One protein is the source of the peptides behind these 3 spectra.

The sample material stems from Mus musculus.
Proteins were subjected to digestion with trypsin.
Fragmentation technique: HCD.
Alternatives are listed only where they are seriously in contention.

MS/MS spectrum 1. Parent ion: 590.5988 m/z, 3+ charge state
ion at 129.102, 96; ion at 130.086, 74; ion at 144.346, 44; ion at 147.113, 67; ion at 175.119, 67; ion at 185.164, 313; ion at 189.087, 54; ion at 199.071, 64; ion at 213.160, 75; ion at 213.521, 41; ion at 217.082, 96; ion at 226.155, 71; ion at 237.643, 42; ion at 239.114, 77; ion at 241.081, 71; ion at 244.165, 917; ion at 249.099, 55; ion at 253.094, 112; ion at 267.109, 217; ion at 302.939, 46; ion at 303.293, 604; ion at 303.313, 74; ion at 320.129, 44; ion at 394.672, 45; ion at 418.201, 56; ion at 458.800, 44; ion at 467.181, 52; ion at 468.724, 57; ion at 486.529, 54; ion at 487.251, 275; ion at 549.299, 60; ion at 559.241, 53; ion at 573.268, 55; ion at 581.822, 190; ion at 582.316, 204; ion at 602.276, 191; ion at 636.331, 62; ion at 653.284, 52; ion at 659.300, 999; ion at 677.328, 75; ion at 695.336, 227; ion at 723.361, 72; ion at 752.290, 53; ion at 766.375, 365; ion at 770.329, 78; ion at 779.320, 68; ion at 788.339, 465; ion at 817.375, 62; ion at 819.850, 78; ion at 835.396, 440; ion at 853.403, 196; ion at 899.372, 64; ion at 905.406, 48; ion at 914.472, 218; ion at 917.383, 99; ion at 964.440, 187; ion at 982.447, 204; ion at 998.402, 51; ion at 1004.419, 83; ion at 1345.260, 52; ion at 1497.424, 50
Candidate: IVDHTEASEEGDNEPK, 0.99
What each peak is:
| m/z | ion |
|---|---|
| 147.113 | y1 |
| 244.165 | y2 |
| 487.251 | y4 |
| 602.276 | y5 |
| 659.300 | y6 |
| 788.339 | y7 |
| 394.672 | y7^2 |
| 917.383 | y8 |
| 1004.419 | y9 |
| 779.320 | y14^2 |
| 213.160 | b2 |
| 695.336 | b6 |
| 766.375 | b7 |
| 853.403 | b8 |
| 982.447 | b9 |
| 129.102 | y1-H2O |
| 130.086 | y1-NH3 |
| 226.155 | y2-H2O |
| 770.329 | y7-H2O |
| 899.372 | y8-H2O |
| 819.850 | y15-H2O^2 |
| 677.328 | b6-H2O |
| 835.396 | b8-H2O |
| 418.201 | b8-H2O^2 |
| 964.440 | b9-H2O |
| 185.164 | a2 |
| 189.087 | internal-SE-CO |
| 199.071 | internal-SE-H2O |
| 217.082 | internal-SE |
| 239.114 | internal-HT |
| 253.094 | internal-DH |

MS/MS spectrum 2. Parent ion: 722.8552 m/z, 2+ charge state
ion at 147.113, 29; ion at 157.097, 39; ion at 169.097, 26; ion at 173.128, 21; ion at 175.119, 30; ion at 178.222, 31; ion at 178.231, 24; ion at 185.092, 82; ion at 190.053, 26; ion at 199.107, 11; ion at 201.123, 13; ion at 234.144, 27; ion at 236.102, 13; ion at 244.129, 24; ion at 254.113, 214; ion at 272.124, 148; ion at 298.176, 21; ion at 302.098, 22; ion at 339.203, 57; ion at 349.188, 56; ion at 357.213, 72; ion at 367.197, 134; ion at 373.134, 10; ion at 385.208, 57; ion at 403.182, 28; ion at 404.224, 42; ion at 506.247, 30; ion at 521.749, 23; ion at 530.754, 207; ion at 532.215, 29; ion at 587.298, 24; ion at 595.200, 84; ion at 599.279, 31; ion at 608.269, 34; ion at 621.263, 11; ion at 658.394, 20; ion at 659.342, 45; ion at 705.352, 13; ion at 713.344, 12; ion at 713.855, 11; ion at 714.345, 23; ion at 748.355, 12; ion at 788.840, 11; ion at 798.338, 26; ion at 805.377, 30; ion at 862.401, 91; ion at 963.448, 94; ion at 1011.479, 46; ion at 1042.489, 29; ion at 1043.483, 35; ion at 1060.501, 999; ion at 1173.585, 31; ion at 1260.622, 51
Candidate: SPSLPTGGTQDQTR, 0.99
What each peak is:
| m/z | ion |
|---|---|
| 175.119 | y1 |
| 404.224 | y3 |
| 748.355 | y6 |
| 805.377 | y7 |
| 862.401 | y8 |
| 963.448 | y9 |
| 1060.501 | y10 |
| 530.754 | y10^2 |
| 1173.585 | y11 |
| 587.298 | y11^2 |
| 1260.622 | y12 |
| 185.092 | b2 |
| 272.124 | b3 |
| 385.208 | b4 |
| 1042.489 | y10-H2O |
| 1043.483 | y10-NH3 |
| 521.749 | y10-H2O^2 |
| 254.113 | b3-H2O |
| 367.197 | b4-H2O |
| 157.097 | a2 |
| 244.129 | a3 |
| 357.213 | a4 |
| 713.855 | prec-H2O^2 |
| 714.345 | prec-NH3^2 |
| 173.128 | internal-SL-CO |
| 199.107 | internal-PT |
| 201.123 | internal-SL |
| 298.176 | internal-PSL |

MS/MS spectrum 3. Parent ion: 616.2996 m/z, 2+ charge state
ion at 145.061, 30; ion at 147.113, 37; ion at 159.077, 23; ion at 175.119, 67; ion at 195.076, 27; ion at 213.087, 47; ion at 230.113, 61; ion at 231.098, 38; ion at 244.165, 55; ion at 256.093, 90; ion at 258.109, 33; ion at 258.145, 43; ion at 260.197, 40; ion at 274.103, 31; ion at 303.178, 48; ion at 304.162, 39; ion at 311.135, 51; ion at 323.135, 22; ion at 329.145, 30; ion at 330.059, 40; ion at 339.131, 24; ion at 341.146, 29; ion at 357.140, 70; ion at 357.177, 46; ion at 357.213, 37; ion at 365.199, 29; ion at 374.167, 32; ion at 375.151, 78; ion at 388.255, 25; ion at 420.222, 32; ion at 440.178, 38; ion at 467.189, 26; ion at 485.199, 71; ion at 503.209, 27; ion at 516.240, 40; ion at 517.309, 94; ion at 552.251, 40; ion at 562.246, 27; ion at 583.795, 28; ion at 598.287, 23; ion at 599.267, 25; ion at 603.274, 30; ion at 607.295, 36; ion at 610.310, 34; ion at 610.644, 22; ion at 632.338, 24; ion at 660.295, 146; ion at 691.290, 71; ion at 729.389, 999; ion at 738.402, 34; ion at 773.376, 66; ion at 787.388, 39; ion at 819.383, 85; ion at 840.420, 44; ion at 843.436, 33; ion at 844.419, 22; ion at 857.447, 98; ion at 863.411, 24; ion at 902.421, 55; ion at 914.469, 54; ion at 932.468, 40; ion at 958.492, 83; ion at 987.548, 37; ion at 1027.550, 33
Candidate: GSETQPDTLGAR, 0.99
What each peak is:
| m/z | ion |
|---|---|
| 175.119 | y1 |
| 303.178 | y3 |
| 517.309 | y5 |
| 632.338 | y6 |
| 729.389 | y7 |
| 365.199 | y7^2 |
| 857.447 | y8 |
| 958.492 | y9 |
| 145.061 | b2 |
| 274.103 | b3 |
| 375.151 | b4 |
| 503.209 | b5 |
| 840.420 | y8-NH3 |
| 420.222 | y8-H2O^2 |
| 256.093 | b3-H2O |
| 357.140 | b4-H2O |
| 485.199 | b5-H2O |
| 607.295 | prec-H2O^2 |
| 213.087 | internal-PD |
| 230.113 | internal-TQ |
| 231.098 | internal-ET |
| 341.146 | internal-QPD |
Further peaks fit a co-eluting peptide: LRTETQNALKEEEER (3+, m/z 615.98): y2 304.162, y4 562.246, y5 691.290, y6 819.383, b7 843.436, b8 914.469, y7 932.468, b9 1027.550

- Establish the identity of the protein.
  Protein Shroom4 (Shroom4, Q1W617).

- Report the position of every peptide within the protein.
  SPSLPTGGTQDQTR (460-473), IVDHTEASEEGDNEPK (539-554), GSETQPDTLGAR (1075-1086).

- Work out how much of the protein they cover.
  Together they cover 42 out of 1475 residues (3%).